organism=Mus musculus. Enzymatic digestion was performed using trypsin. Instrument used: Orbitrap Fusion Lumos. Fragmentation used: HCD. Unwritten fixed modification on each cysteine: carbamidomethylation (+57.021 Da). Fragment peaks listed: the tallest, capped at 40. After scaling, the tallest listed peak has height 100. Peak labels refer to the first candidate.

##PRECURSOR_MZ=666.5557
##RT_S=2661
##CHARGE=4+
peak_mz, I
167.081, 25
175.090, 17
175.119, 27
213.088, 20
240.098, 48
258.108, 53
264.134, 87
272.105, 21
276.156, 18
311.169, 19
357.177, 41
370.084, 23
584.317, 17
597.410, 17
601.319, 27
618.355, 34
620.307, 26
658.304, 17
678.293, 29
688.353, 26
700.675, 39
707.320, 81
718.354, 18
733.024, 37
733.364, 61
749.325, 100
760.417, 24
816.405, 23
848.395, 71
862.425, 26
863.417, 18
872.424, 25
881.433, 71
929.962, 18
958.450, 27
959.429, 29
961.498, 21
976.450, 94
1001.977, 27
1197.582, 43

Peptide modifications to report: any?
Yes. On the peptide: phosphorylation on S3.

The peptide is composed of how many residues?
Length: 25 residues.

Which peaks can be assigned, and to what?
276.156 y2 +EK
601.319 y5 +PVE
688.353 y6 +S
816.405 y7 +Q
1197.582 y10 +PFH
718.354 y12++ +HT
881.433 y16++
929.962 y17++ +P
620.307 y17+++
958.450 y18++ +G
1001.977 y19++ +S
700.675 y20+++ +P
733.024 y21+++ +P
370.084 b3 +MAS[Phospho]
872.424 y16-H2O++
272.105 b3-H3PO4
707.320 b8-H3PO4
175.090 a2
733.364 y21+++ isotope

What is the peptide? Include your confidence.
MAS[Phospho]PPPSGPPSAAHTPFHQSPVEEK, probability 99%

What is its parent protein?
Microtubule-associated protein 1A (Map1a, Q9QYR6), residues 989 to 1013.

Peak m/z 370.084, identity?
m/z 370.084 = b3; the first 3 residues (MAS), charge 1+.